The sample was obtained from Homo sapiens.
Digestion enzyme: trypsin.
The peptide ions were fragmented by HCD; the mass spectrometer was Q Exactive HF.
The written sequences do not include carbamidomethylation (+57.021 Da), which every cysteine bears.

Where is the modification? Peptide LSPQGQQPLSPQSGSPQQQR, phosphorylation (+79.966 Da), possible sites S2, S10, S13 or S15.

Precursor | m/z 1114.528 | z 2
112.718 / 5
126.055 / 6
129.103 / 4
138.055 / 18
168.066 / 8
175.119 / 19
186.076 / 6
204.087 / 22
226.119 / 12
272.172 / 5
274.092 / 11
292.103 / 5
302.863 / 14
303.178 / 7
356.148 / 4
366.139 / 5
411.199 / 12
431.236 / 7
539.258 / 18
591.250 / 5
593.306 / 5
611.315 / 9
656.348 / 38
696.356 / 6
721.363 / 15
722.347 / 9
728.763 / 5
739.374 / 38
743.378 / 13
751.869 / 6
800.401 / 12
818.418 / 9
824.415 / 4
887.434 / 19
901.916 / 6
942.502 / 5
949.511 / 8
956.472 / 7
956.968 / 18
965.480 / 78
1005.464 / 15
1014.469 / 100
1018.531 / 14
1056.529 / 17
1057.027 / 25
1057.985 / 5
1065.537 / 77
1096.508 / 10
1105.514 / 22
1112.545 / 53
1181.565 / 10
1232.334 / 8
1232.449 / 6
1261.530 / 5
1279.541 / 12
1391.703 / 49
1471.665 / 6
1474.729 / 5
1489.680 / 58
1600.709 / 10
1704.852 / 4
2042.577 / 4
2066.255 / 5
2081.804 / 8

It is on S10, making the peptide LSPQGQQPLS[Phospho]PQSGSPQQQR. With the modification on S10 there is a fit to y8 at 887.434 and y10 at 1112.545; with it on S13 there is not. Agreement with y6 at 743.378, y8 at 887.434 and y10 at 1112.545 is found for S10 but not for S15. S10 accounts for b7 at 739.374, y18^2 at 1014.469 and y13 at 1489.680, which S2 cannot do.

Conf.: very strong, 99%
Peaks accounted for: 1014.469 is y18^2, 965.480 is y18-H3PO4^2, 1065.537 is prec-H3PO4^2, 1489.680 is y13, 1112.545 is y10, 1391.703 is y13-H3PO4, 656.348 is y5, 739.374 is b7, 1105.514 is prec-H2O^2, 175.119 is y1, 887.434 is y8, 539.258 is PQGQQ internal, 1005.464 is y18-H2O^2, 721.363 is b7-H2O, 1018.531 is b10-H3PO4, 743.378 is y6, 226.119 is PQ internal, 800.401 is y7, 411.199 is PQGQ internal, 1279.541 is y11, 1600.709 is y14-NH3, 1181.565 is y11-H3PO4, 611.315 is b6, 722.347 is b7-NH3, 818.418 is b8-H2O, 949.511 is b9, 431.236 is y3, 303.178 is y2, 696.356 is y13-H3PO4^2, 1471.665 is y13-H2O, 901.916 is y16^2, 1474.729 is b15-H3PO4, 593.306 is b6-H2O, 1057.985 is y19^2, 1261.530 is y11-H2O, 824.415 is y15-H3PO4^2, 1704.852 is y16-H3PO4